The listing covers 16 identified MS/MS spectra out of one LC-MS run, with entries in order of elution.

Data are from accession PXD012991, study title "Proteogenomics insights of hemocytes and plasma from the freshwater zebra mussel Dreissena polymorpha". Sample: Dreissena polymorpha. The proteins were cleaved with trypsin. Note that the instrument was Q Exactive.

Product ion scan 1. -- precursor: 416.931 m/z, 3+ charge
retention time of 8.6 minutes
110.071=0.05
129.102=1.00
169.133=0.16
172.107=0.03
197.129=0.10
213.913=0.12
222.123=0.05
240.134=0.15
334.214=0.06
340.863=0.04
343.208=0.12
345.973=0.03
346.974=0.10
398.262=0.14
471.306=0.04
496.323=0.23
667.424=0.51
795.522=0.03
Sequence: EKPVKPVKPAR
Reliability: confident
Molecular formula: C57H101N17O14 | Intensity explained: 53% | Source protein: Eukaryotic translation initiation factor 3 subunit C (DPMN_006469, A0A9D4MRZ6) | Order taken from the database: E1-K2, P3-V4, P6-V7, P9-R11
Annotation: internal PV-28 = 169.133, y3(2+) = 172.107, internal PV = 197.129, b2-18 = 240.134, y6(2+) = 334.214, y3 = 343.208, y7(2+) = 398.262, y4 = 471.306, y9(2+) = 496.323, y6 = 667.424, y7 = 795.522

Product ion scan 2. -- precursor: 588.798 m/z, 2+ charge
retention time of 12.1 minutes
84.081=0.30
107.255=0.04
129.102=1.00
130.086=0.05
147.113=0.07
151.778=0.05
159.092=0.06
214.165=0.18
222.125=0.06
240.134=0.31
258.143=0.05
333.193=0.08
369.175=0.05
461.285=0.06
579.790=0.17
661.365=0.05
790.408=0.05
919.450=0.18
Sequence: EKEEAEKWK
Reliability: confident
Molecular formula: C52H81N13O18 | Intensity explained: 88% | Order taken from the database: E1-K2, A5-E6
Annotation: imm. K-17 = 84.081, y1-18 = 129.102, y1-17 = 130.086, y1 = 147.113, imm. W = 159.092, b2-18 = 240.134, b2 = 258.143, y2 = 333.193, b3-18 = 369.175, y3 = 461.285, prec-18(2+) = 579.790, y5 = 661.365, y6 = 790.408, y7 = 919.450

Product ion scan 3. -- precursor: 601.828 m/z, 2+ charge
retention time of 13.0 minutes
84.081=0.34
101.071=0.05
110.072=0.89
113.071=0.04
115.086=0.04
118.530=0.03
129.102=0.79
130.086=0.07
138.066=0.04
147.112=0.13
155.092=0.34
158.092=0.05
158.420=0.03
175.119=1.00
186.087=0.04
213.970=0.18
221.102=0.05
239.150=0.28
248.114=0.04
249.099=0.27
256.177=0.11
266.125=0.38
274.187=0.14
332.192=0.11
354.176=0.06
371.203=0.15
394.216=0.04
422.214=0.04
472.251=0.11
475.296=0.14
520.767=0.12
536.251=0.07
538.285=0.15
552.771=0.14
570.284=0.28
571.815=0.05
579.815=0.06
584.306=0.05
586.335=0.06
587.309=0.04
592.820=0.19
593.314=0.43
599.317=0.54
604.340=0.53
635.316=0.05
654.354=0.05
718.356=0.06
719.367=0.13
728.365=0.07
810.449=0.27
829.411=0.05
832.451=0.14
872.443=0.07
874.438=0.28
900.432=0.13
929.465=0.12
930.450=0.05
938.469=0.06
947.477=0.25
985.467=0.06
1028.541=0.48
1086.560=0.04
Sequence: VRDLDETAKR
Reliability: confident
Molecular formula: C49H87N17O18 | Intensity explained: 49% | Order taken from the database: V1-R2
Annotation: imm. K-17 = 84.081, y1-17 = 158.092, y1 = 175.119, b2-17 = 239.150, b2 = 256.177, b3-17 = 354.176, b3 = 371.203, y4 = 475.296, y5-18 = 586.335, y5-17 = 587.309, prec-18(2+) = 592.820, prec-17(2+) = 593.314, b5 = 599.317, y5 = 604.340, y6 = 719.367, b6 = 728.365, b7 = 829.411, y7 = 832.451, a8 = 872.443, b8 = 900.432, y8-18 = 929.465, y8-17 = 930.450, y8 = 947.477, b9 = 1028.541, y9-17 = 1086.560

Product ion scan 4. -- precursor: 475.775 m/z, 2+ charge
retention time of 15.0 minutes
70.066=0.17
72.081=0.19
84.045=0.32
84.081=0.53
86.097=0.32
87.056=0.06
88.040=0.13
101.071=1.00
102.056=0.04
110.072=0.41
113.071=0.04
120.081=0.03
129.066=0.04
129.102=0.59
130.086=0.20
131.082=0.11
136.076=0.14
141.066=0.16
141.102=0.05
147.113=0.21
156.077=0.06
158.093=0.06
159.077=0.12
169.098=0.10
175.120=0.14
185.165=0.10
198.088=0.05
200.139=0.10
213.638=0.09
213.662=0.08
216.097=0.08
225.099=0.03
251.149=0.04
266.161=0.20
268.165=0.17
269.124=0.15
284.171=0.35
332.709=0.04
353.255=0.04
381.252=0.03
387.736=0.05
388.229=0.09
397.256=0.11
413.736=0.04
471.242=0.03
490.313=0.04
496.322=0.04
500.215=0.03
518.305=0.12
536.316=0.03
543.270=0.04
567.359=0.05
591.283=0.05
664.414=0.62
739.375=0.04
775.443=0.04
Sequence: ASQPAVIHK
Reliability: confident
Molecular formula: C42H71N13O12 | Intensity explained: 81% | Source protein: small monomeric GTPase (DPMN_059928, A0A9D4C4B5) | Order taken from the database: A1-S2
Annotation: imm. P = 70.066, imm. V = 72.081, imm. Q-17 = 84.045, imm. K-17 = 84.081, imm. L/I = 86.097, imm. Q = 101.071, imm. H = 110.072, y1-18 = 129.102, y1-17 = 130.086, a2 = 131.082, b2-18 = 141.066, internal PA-28 = 141.102, y1 = 147.113, b2 = 159.077, internal PA = 169.098, internal SQ-18 = 198.088, internal SQ = 216.097, internal IH = 251.149, y2-18 = 266.161, internal PAV = 268.165, b3-18 = 269.124, y2 = 284.171, y6(2+) = 332.709, internal PAVI = 381.252, y7-17(2+) = 388.229, y3 = 397.256, y4 = 496.322, internal PAVIH = 518.305, y5 = 567.359, y6 = 664.414, y7-17 = 775.443

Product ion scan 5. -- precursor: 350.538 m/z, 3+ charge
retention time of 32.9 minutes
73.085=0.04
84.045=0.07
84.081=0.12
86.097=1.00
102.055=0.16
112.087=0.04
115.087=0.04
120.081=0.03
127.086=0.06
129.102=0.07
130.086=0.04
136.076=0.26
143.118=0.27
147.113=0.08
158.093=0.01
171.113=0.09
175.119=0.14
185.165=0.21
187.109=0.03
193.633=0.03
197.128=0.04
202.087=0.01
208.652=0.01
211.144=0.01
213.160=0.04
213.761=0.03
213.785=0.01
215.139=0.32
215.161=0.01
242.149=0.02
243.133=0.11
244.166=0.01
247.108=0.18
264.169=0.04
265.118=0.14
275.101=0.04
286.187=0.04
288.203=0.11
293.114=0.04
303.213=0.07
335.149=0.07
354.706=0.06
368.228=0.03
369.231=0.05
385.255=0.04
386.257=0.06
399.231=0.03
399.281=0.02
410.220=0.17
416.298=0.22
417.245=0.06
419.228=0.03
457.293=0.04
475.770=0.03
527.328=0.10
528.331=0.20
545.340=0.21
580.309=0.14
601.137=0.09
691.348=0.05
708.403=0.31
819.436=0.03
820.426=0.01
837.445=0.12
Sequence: VLEYELRK
Reliability: confident
Molecular formula: C48H80N12O14 | Intensity explained: 67% | Source protein: Large ribosomal subunit protein uL5 (DPMN_069290, A0A9D3Z382) | Order taken from the database: none
Annotation: imm. E-18 = 84.045, imm. K-17 = 84.081, imm. L/I = 86.097, imm. E = 102.055, imm. R-17 = 112.087, y1-18 = 129.102, y1-17 = 130.086, imm. Y = 136.076, y1 = 147.113, a2 = 185.165, y3(2+) = 208.652, b2 = 213.160, internal LE-28 = 215.139, internal LE = 243.133, y4-18(2+) = 264.169, internal EY-28 = 265.118, internal EY-18 = 275.101, y2-17 = 286.187, internal EY = 293.114, y2 = 303.213, y5(2+) = 354.706, y6-18(2+) = 410.220, y3 = 416.298, y6(2+) = 419.228, y7(2+) = 475.770, y4-18 = 527.328, y4 = 545.340, y5 = 708.403, y6-18 = 819.436, y6-17 = 820.426, y6 = 837.445

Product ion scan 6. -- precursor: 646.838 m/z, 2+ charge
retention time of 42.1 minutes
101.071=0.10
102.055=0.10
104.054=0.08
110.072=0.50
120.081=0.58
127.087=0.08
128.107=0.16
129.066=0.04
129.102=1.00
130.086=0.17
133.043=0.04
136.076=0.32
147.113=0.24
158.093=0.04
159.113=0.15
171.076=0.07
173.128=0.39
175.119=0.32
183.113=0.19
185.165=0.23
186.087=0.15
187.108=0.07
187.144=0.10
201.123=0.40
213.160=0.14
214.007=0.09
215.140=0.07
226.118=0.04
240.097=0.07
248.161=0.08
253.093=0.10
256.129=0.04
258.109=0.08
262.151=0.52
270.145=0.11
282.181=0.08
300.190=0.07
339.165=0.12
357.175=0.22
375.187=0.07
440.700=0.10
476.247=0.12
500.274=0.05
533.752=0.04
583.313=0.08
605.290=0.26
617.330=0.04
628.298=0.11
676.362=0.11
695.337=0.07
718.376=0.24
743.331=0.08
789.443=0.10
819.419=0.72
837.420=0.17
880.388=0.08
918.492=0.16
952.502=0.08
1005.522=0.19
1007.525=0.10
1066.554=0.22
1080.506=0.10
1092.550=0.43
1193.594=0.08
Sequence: VTSSVTIEVDSR
Reliability: confident
Molecular formula: C53H93N15O22 | Intensity explained: 41% | Source protein: Uncharacterized protein (DPMN_091589, A0A9D4R041) | Order taken from the database: V9-D10
Annotation: imm. E = 102.055, y1-17 = 158.093, a2 = 173.128, y1 = 175.119, b2-18 = 183.113, b2 = 201.123, y2 = 262.151, b3-18 = 270.145, b4-18 = 357.175, b4 = 375.187, y4 = 476.247, y5 = 605.290, y6 = 718.376, y7 = 819.419, y8 = 918.492, y9 = 1005.522, y10 = 1092.550, y11 = 1193.594

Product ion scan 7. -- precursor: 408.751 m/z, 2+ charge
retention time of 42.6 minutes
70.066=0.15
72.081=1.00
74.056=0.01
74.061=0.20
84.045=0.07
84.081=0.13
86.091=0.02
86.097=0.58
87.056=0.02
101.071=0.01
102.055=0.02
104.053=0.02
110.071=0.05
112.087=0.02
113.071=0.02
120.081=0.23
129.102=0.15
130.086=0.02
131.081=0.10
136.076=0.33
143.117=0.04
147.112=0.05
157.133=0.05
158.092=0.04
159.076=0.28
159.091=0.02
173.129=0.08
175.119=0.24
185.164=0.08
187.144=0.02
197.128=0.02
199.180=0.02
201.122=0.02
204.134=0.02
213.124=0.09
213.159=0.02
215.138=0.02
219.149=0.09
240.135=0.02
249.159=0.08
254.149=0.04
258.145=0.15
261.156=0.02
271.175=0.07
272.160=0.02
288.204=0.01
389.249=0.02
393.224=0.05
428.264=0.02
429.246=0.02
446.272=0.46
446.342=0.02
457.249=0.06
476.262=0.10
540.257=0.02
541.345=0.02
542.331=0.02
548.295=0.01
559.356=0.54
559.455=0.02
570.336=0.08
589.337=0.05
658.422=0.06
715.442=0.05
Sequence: TGVLGTLR
Reliability: confident
Molecular formula: C35H65N11O11 | Intensity explained: 65% | Source protein: SAM domain-containing protein (DPMN_159617, A0A9D4IQV0) | Order taken from the database: none
Annotation: imm. V = 72.081, a1 = 74.061, imm. L/I = 86.097, imm. R-17 = 112.087, a2 = 131.081, y1-17 = 158.092, b2 = 159.076, y1 = 175.119, internal VL-28 = 185.164, internal TL-28 = 187.144, internal TL-18 = 197.128, internal VL = 213.159, internal TL = 215.138, b3-18 = 240.135, internal LGT-18 = 254.149, b3 = 258.145, y2-17 = 271.175, internal LGT = 272.160, y2 = 288.204, y3 = 389.249, y4-18 = 428.264, y4-17 = 429.246, y4 = 446.272, y5-18 = 541.345, y5-17 = 542.331, y5 = 559.356, y6 = 658.422, y7 = 715.442

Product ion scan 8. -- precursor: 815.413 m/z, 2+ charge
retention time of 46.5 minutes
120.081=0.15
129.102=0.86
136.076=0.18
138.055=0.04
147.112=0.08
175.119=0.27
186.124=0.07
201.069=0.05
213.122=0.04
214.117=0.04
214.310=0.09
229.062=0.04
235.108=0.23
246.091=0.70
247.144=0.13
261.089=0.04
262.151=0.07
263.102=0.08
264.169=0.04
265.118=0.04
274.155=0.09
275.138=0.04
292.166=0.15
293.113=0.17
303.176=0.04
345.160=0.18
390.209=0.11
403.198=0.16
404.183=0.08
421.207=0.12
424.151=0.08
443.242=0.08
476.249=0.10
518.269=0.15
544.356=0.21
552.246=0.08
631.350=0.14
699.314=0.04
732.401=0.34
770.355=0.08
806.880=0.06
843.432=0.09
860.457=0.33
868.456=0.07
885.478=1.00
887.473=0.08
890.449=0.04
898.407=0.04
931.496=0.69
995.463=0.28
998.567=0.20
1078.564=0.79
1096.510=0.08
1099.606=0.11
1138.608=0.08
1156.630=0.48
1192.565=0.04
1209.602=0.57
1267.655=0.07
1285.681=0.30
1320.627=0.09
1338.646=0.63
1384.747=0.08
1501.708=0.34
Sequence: MNVEGTLPEDLKQR
Reliability: fairly confident
Molecular formula: C68H116N20O24S | Intensity explained: 32% | Source protein: Uncharacterized protein (DPMN_159604, A0A9D4IQV8) | Order taken from the database: M1-N2, P8-D10, L11-K12
Annotation: y1 = 175.119, b2-17 = 229.062, b2 = 246.091, y2 = 303.176, b3 = 345.160, y7(2+) = 443.242, y4 = 544.356, y7-17 = 868.456, y7 = 885.478, y8 = 998.567, y9 = 1099.606, y10-18 = 1138.608, y10 = 1156.630, y11-18 = 1267.655, y11 = 1285.681, y12 = 1384.747

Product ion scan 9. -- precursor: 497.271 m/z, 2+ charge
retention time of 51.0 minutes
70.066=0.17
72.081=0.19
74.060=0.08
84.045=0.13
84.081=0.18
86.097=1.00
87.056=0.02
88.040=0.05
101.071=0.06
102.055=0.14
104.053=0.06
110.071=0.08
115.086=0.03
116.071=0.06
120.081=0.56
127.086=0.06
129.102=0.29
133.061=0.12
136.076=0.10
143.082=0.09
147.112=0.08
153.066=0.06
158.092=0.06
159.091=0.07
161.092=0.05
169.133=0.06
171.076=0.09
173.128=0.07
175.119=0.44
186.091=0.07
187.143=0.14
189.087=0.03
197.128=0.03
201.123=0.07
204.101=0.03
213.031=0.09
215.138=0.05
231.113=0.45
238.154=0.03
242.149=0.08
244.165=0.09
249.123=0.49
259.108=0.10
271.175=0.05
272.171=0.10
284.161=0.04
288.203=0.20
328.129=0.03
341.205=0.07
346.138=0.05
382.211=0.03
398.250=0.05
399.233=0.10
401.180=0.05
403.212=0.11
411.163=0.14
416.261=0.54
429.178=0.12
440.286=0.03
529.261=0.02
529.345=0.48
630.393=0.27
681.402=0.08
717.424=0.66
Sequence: EFSTIQLR
Reliability: confident
Molecular formula: C44H72N12O14 | Intensity explained: 63% | Source protein: C-1-tetrahydrofolate synthase, cytoplasmic (DPMN_089028, A0A9D4KVM2) | Order taken from the database: E1-F2
Annotation: imm. T = 74.060, imm. E-18 = 84.045, imm. L/I = 86.097, imm. Q = 101.071, a1 = 102.055, imm. F = 120.081, y1-17 = 158.092, internal ST-28 = 161.092, internal ST-18 = 171.076, y1 = 175.119, internal TI-28 = 187.143, internal ST = 189.087, internal TI-18 = 197.128, internal TI = 215.138, internal IQ = 242.149, a2 = 249.123, b2-18 = 259.108, y2-17 = 271.175, y2 = 288.203, b3-18 = 346.138, y3-18 = 398.250, y3-17 = 399.233, y3 = 416.261, y4 = 529.345, y5 = 630.393, y6 = 717.424

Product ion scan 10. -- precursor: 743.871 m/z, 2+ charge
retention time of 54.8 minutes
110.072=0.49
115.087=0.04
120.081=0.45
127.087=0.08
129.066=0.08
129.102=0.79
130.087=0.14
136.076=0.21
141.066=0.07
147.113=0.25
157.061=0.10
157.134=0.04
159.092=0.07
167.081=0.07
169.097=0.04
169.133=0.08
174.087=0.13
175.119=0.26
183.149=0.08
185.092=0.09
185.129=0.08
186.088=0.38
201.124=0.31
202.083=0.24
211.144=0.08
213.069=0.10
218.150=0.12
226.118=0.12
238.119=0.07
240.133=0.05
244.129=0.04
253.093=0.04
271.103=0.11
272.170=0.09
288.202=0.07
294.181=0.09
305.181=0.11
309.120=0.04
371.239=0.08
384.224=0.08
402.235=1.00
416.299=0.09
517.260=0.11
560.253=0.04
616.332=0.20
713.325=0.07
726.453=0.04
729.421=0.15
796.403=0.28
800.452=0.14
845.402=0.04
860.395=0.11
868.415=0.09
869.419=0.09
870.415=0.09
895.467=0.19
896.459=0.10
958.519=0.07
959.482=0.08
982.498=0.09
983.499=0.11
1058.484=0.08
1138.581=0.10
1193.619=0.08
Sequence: ANVDKVFYDLM(ox)R
Reliability: fairly confident
Molecular formula: C66H103N17O20S | Intensity explained: 23% | Source protein: small monomeric GTPase (DPMN_059928, A0A9D4C4B5) | Order taken from the database: A1-N2, V3-K5, Y8-M11
Annotation: imm. F = 120.081, imm. Y = 136.076, y1 = 175.119, b2 = 186.088, y3-64 = 371.239, y5 = 713.325, y6-64 = 796.403, y6 = 860.395, y7-64 = 895.467, y7 = 959.482

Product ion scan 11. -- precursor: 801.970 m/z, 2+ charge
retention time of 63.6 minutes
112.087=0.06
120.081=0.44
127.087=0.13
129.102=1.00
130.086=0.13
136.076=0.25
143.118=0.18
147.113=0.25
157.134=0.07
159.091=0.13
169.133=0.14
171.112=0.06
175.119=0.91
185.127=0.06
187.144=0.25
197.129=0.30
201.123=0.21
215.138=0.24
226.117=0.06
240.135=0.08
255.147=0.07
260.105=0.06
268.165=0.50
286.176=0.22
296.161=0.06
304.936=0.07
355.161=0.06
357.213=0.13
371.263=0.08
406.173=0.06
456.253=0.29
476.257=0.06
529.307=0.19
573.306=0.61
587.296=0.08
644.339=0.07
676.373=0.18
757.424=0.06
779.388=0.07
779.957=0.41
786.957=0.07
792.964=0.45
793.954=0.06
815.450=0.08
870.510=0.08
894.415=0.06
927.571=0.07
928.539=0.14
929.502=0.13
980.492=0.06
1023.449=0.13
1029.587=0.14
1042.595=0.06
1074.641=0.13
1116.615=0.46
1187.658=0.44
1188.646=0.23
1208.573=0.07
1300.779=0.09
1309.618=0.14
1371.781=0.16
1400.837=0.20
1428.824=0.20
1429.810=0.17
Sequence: ITAIASTIRFPGSLR
Reliability: fairly confident
Molecular formula: C72H123N21O20 | Intensity explained: 50% | Source protein: Uncharacterized protein (DPMN_001921, A0A9D4RQR9) | Order taken from the database: I1-T2, I4-R9, P11-L14
Annotation: imm. R-17 = 112.087, imm. F = 120.081, internal AI-28 = 157.134, y1 = 175.119, internal AI = 185.127, a2 = 187.144, b2-18 = 197.129, internal SL = 201.123, b2 = 215.138, b3-18 = 268.165, b3 = 286.176, internal TAIA = 357.213, y5 = 529.307, y6 = 676.373, prec-18(2+) = 792.964, y7-17 = 815.450, b9 = 927.571, y8-17 = 928.539, y9-17 = 1029.587, b10 = 1074.641, y10-17 = 1116.615, y11-17 = 1187.658, y13-17 = 1371.781, b14 = 1428.824

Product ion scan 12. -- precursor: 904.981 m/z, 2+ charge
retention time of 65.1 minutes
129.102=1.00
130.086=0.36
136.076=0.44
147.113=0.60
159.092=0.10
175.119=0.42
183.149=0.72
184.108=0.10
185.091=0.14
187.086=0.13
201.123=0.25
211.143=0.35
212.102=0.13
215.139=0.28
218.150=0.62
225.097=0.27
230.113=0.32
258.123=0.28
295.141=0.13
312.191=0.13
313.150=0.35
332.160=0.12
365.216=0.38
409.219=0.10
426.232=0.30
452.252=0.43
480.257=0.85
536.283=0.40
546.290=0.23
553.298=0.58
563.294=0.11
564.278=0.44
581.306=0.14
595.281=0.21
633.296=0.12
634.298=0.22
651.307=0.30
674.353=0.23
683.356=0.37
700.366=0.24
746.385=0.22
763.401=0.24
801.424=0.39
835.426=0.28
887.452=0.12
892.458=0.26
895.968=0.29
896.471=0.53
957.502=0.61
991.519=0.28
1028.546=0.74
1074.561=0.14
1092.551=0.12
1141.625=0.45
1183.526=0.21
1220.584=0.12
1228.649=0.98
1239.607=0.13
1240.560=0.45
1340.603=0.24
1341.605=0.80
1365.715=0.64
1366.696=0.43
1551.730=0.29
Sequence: QTTLHSLAGVTFTSFAK
Reliability: confident
Molecular formula: C82H129N21O25 | Intensity explained: 63% | Source protein: Uncharacterized protein (DPMN_145833, A0A9D4F4T3) | Order taken from the database: Q1-T2, T3-L4, G9-V10
Annotation: y1-18 = 129.102, y1-17 = 130.086, y1 = 147.113, y2-17 = 201.123, b2-18 = 212.102, internal TL = 215.139, y2 = 218.150, internal HS = 225.097, b2 = 230.113, b3-18 = 313.150, y3 = 365.216, internal HSLA = 409.219, b4-18 = 426.232, y4 = 452.252, b11-18(2+) = 546.290, y5 = 553.298, b5-18 = 563.294, b5-17 = 564.278, b5 = 581.306, b6-17 = 651.307, y13-18(2+) = 674.353, y13(2+) = 683.356, y6 = 700.366, b7-18 = 763.401, y7 = 801.424, b8-17 = 835.426, b9-17 = 892.458, prec-18(2+) = 895.968, prec-17(2+) = 896.471, y9 = 957.502, b10-17 = 991.519, y10 = 1028.546, b11-17 = 1092.551, y11 = 1141.625, y12 = 1228.649, y13 = 1365.715

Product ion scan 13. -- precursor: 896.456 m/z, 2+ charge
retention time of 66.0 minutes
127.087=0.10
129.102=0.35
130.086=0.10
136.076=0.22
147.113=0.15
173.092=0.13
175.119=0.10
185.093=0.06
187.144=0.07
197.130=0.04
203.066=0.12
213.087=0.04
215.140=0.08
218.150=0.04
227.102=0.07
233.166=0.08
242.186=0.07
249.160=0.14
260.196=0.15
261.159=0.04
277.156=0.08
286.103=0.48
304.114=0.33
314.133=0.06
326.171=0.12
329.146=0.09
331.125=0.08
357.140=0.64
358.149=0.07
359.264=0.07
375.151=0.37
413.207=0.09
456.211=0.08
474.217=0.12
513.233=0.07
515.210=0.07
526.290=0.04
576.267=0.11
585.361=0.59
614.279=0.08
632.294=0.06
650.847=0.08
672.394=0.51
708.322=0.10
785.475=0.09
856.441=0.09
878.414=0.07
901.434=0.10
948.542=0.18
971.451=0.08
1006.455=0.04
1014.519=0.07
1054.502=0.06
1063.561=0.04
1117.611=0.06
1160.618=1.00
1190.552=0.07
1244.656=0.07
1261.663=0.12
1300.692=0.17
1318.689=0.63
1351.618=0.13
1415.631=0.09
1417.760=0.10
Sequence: SDTAVGTPDYISPEVLK
Reliability: confident
Molecular formula: C79H126N18O29 | Intensity explained: 80% | Source protein: non-specific serine/threonine protein kinase (DPMN_085435, A0A9D3YCQ6) | Order taken from the database: S1-D2, P13-E14
Annotation: y1-18 = 129.102, y1-17 = 130.086, imm. Y = 136.076, y1 = 147.113, internal TA = 173.092, internal SP = 185.093, b2 = 203.066, internal PD = 213.087, internal PE = 227.102, y2-18 = 242.186, internal YI-28 = 249.160, y2 = 260.196, internal YI = 277.156, b3-18 = 286.103, b3 = 304.114, internal TPD = 314.133, internal PEV = 326.171, b4-18 = 357.140, y3 = 359.264, b4 = 375.151, b5-18 = 456.211, b5 = 474.217, b6-18 = 513.233, internal PDYIS = 576.267, y5 = 585.361, b7-18 = 614.279, b7 = 632.294, y12-18(2+) = 650.847, y6 = 672.394, y7 = 785.475, y8 = 948.542, y9 = 1063.561, y10 = 1160.618, y11 = 1261.663, y12-18 = 1300.692, y12 = 1318.689, b14-18 = 1415.631, y13 = 1417.760

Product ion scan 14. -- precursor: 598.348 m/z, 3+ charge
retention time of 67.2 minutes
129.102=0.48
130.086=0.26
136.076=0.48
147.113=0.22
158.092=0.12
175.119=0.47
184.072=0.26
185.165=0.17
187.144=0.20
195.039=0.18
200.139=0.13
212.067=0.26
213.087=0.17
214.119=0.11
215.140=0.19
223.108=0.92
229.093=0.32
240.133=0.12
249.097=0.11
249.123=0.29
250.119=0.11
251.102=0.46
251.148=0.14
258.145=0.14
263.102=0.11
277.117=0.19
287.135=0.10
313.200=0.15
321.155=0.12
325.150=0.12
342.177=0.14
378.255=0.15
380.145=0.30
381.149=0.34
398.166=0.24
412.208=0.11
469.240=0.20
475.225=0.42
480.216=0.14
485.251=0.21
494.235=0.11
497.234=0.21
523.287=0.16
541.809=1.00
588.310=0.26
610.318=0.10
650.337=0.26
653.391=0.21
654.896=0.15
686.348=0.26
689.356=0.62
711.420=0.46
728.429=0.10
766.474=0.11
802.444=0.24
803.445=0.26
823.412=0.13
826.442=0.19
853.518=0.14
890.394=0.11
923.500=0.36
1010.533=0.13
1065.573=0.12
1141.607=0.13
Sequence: LRRPFLSPDIIFYR
Reliability: confident
Molecular formula: C86H133N23O19 | Intensity explained: 27% | Source protein: Cytochrome P450 (DPMN_035140, A0A9D4M6Z3) | Order taken from the database: L1-L6
Annotation: imm. Y = 136.076, y1-17 = 158.092, y1 = 175.119, y2-17 = 321.155, y3 = 485.251, b9(2+) = 541.809, b5-17 = 653.391, b11(2+) = 654.896, y5 = 711.420, b12(2+) = 728.429, b6-17 = 766.474, y6 = 826.442, y7 = 923.500, y8 = 1010.533

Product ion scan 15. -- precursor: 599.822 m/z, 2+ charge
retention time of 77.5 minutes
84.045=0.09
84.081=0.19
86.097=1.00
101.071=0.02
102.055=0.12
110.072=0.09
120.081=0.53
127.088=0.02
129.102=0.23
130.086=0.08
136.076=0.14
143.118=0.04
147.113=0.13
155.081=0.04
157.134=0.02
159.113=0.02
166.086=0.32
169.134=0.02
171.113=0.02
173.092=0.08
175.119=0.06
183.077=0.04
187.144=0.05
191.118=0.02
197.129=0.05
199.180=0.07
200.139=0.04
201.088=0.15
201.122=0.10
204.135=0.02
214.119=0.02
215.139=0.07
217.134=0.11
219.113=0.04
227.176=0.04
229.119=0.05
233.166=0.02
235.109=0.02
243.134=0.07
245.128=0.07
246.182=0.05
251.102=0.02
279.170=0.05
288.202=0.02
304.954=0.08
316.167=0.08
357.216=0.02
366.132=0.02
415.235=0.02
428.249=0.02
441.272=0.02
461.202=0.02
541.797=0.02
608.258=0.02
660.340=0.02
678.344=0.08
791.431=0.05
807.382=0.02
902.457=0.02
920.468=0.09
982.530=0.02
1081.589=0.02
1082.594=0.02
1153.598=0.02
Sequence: AKIDSYIEIF
Reliability: confident
Molecular formula: C57H87N11O17 | Intensity explained: 61% | Source protein: V-type proton ATPase subunit (DPMN_193103, A0A9D4B7X2) | Order taken from the database: A1-K2, I3-D4, S5-Y6
Annotation: imm. E-18 = 84.045, imm. K-17 = 84.081, imm. L/I = 86.097, imm. E = 102.055, imm. F = 120.081, imm. Y = 136.076, y1 = 166.086, b2 = 200.139, internal ID-28 = 201.122, internal IE-28 = 215.139, internal ID = 229.119, internal IE = 243.134, internal SY = 251.102, y2 = 279.170, internal KID = 357.216, internal DSY = 366.132, b4 = 428.249, b6-18 = 660.340, b6 = 678.344, b7 = 791.431, b8-18 = 902.457, b8 = 920.468

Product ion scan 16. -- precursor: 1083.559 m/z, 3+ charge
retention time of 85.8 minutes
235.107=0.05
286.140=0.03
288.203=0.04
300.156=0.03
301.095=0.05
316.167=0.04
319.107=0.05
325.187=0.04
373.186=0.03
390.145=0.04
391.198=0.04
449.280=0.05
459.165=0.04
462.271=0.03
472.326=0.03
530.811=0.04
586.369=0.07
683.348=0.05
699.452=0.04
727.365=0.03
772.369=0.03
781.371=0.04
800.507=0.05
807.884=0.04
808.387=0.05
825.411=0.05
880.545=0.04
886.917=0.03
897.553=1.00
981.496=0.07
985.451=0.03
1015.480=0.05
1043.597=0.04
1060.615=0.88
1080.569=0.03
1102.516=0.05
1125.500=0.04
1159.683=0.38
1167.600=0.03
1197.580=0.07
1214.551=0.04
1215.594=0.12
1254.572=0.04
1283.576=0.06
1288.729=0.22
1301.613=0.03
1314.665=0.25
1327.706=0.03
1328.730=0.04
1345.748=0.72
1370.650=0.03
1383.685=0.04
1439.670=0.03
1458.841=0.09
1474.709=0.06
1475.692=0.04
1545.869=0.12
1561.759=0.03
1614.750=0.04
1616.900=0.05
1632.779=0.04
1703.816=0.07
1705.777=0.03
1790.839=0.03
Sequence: FSVGVSETAHSLVC(cam)SAASLGEVYPTLNAILR
Reliability: confident
Molecular formula: C143H230N38O46S | Intensity explained: 85% | Source protein: Ig-like domain-containing protein (DPMN_093215, A0A9D4R1N1) | Order taken from the database: F1-S2, V3-G4, V5-H10, A28-I29, L30-R31
Annotation: b2 = 235.107, internal GEV = 286.140, y2 = 288.203, internal LGE = 300.156, internal C(cam)SA-18 = 301.095, b3-18 = 316.167, internal C(cam)SA = 319.107, b4-18 = 373.186, internal C(cam)SAA = 390.145, b4 = 391.198, y8(2+) = 449.280, y4 = 472.326, y9(2+) = 530.811, y5 = 586.369, y6 = 699.452, b15-18(2+) = 772.369, b15(2+) = 781.371, y7 = 800.507, b16-18(2+) = 807.884, b16-18(2+)+i = 808.387, b18-18(2+) = 886.917, y8 = 897.553, b10 = 1015.480, y9-17 = 1043.597, y9 = 1060.615, b11 = 1102.516, y10 = 1159.683, b12-18 = 1197.580, b12 = 1215.594, y11 = 1288.729, b13 = 1314.665, y12-17 = 1328.730, y12 = 1345.748, y13 = 1458.841, b14 = 1474.709, y14 = 1545.869, b16-18 = 1614.750, y15 = 1616.900, b16 = 1632.779, b17 = 1703.816, b18 = 1790.839